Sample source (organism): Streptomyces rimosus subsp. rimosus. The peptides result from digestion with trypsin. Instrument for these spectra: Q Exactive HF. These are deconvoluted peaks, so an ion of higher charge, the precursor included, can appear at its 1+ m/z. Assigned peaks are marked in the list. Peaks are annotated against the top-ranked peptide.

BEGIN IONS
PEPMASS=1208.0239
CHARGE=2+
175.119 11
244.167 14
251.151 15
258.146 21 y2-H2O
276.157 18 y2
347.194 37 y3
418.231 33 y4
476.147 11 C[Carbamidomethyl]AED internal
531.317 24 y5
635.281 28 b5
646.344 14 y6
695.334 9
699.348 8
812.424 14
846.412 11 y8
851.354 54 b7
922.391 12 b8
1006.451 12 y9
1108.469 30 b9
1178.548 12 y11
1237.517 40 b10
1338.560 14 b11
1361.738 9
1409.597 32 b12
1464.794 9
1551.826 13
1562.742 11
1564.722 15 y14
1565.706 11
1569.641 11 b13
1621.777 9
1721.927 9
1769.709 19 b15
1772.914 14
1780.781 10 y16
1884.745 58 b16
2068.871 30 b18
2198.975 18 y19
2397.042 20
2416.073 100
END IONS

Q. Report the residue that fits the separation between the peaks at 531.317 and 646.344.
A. The residue mass of aspartate (D) is 115.027, which matches the gap of 115.027.

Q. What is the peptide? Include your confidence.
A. TDRFDTDAWETAC[Carbamidomethyl]AEDLAAEK (very strong, 99%)

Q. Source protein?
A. DUF5304 domain-containing protein (SRIMR7_30370, A0ABY3ZAA6), residues 12 to 32.

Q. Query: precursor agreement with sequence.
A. Compared with the calculated m/z (1208.0239), the error amounts to 0.0 ppm.